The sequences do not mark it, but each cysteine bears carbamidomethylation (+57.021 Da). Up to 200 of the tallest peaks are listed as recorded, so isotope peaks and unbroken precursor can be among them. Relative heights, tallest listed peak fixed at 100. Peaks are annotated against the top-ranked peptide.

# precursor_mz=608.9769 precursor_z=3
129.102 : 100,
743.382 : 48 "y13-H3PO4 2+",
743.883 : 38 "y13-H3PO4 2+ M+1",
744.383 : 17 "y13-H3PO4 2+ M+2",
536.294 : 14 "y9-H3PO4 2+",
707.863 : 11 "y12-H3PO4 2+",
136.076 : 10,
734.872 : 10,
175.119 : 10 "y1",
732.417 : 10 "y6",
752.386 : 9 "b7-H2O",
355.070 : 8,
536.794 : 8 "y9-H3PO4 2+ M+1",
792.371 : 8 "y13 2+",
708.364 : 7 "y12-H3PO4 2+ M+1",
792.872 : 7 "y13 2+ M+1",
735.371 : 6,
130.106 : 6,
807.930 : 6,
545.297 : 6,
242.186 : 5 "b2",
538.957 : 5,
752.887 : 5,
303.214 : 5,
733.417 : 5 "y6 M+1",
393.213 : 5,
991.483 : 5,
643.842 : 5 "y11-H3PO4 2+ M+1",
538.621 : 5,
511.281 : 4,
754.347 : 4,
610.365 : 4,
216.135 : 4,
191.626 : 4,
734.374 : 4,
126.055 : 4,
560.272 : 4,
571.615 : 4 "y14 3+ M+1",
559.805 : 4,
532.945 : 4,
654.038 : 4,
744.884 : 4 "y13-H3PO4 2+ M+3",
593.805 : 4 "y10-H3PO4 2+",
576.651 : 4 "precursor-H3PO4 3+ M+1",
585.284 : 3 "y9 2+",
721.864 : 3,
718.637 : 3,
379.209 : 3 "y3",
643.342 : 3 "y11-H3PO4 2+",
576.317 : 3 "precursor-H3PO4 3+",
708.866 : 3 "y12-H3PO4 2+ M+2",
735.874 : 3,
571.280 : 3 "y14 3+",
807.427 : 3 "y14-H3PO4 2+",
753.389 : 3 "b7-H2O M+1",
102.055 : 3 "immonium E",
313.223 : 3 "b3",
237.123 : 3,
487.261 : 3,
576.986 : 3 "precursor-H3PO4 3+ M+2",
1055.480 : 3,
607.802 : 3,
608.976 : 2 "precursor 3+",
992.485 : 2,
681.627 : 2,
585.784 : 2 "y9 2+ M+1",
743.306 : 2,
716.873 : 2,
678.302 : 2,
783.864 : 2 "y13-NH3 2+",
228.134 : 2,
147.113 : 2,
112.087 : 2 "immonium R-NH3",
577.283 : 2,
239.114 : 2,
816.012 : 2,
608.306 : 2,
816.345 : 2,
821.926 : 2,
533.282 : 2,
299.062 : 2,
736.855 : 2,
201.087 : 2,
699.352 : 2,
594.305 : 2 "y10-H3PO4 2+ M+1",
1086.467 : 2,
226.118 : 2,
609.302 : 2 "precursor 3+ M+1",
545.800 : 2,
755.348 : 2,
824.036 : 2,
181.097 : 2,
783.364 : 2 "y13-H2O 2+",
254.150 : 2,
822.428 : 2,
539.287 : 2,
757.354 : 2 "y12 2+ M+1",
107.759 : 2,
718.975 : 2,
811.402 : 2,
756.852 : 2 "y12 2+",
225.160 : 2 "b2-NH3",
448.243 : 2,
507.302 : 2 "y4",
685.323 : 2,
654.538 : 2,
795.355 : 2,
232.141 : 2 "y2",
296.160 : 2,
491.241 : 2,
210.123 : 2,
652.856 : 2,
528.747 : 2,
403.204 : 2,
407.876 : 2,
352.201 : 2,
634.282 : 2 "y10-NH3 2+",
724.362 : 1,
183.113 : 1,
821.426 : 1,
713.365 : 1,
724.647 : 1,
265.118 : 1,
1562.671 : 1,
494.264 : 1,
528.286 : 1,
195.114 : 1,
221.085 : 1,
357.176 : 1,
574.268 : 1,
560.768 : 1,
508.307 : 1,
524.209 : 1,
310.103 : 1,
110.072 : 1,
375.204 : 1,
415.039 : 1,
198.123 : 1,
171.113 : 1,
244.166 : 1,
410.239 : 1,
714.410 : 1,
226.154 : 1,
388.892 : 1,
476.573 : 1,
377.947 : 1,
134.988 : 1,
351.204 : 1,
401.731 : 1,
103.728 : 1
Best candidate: LKAEVDNRS(+79.97)PQKFGR
ID confidence: 0.99
Calculated mass: 1823.9043 Da
Source protein: ORC ubiquitin ligase 1 (OBI1, Q5W0B1)
Observed mass: 1823.909 Da

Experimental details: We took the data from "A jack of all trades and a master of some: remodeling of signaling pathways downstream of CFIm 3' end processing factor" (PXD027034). The analysed material came from Homo sapiens. Experimental condition: material: cultured cells (cell line). Acquisition instrument: Q Exactive HF.